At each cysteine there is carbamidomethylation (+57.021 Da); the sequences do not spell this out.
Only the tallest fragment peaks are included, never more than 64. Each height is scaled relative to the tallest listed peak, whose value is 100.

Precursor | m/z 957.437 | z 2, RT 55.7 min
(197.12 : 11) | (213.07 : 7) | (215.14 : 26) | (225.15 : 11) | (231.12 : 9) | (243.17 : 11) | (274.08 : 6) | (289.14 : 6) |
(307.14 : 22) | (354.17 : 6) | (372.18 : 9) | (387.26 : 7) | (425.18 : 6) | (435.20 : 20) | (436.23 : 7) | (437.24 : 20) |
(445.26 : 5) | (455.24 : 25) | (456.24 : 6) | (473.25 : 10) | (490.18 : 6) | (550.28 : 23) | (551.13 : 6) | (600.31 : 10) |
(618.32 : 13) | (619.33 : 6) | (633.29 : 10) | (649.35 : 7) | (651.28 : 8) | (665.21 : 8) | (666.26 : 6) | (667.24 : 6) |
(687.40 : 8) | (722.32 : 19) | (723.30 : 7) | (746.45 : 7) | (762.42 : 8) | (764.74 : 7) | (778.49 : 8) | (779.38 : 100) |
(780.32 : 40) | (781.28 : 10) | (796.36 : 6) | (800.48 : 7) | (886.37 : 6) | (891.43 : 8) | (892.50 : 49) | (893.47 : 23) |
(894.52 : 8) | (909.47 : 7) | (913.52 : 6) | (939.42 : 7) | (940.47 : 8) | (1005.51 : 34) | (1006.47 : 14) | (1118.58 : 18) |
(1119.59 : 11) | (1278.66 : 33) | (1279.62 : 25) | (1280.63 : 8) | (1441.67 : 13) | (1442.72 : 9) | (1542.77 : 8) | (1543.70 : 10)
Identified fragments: 215.14 = a2, 225.15 = b2-H2O, 243.17 = b2, 289.14 = y2-H2O, 307.14 = y2, 354.17 = b3-H2O, 372.18 = b3, 435.20 = y4, 436.23 = y4 13C, 445.26 = a4, 455.24 = b4-H2O, 473.25 = b4, 550.28 = y5, 551.13 = y5 13C, 618.32 = b5-H2O, 665.21 = y6, 722.32 = y7, 723.30 = y7 13C, 762.42 = y8-NH3, 779.38 = y8, 780.32 = y8 13C, 796.36 = b6, 891.43 = b7-H2O, 892.50 = y9, 893.47 = y9 13C, 909.47 = b7, 1005.51 = y10, 1006.47 = y10 13C, 1118.58 = y11, 1119.59 = y11 13C, 1278.66 = y12, 1279.62 = y12 13C, 1441.67 = y13, 1442.72 = y13 13C, 1542.77 = y14
Interpretation: EIETYCLLIGGDDGACK (0.99)
Modified residues: only the fixed ones
Calculated mass: 1912.8547 Da
Intensity explained: 74%
Bonds covered: 13 of 16
Residues the ladder does not order: E1-I2, G14-A15, C16-K17

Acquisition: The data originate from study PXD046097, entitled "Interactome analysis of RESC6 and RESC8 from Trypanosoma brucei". Source species: Trypanosoma brucei. Sample details: strain: procyclic form 29-13; material: mitochondrial extract; extract: streptavidin pulldown of biotinylated proteins; genotype: parental (no TurboID). The peptides result from digestion with trypsin. The instrument in this experiment was Orbitrap Fusion Lumos; ions were fragmented by HCD. The fragment scans are low resolution (about ±0.5 m/z).